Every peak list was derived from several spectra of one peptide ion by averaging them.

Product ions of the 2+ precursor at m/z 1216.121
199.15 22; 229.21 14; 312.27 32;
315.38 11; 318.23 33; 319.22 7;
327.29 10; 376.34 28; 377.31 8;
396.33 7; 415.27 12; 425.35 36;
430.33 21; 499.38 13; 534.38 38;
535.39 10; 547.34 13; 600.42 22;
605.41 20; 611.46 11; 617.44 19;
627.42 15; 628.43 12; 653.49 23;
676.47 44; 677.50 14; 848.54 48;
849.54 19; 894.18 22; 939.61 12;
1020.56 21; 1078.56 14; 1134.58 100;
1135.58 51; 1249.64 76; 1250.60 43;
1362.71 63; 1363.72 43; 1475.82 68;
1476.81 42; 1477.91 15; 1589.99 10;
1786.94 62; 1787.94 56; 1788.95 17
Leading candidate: IVDLGFPTILLDGGGDGDAASAAASK
Est. probability: 90%
Modifications: none; Formula: C106H171N27O38; Cleavages seen: 11 of 25
Labelled peaks:
y4: 376.34
y4 iso1: 377.31
y5-NH3: 430.33
y6: 534.38
y6 iso1: 535.39
y7: 605.41
a6: 617.44
b6-H2O: 627.42
y8: 676.47
y8 iso1: 677.50
y10: 848.54
y10 iso1: 849.54
y20++: 894.18
b9-NH3: 939.61
y12: 1020.56
y14: 1134.58
y14 iso1: 1135.58
y15: 1249.64
y15 iso1: 1250.60
y16: 1362.71
y16 iso1: 1363.72
y17: 1475.82
y17 iso1: 1476.81
y20: 1786.94
y20 iso1: 1787.94

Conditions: Species of origin: Zea mays. These are HCD spectra. Fragment masses are of low resolution, good to about 0.5 m/z.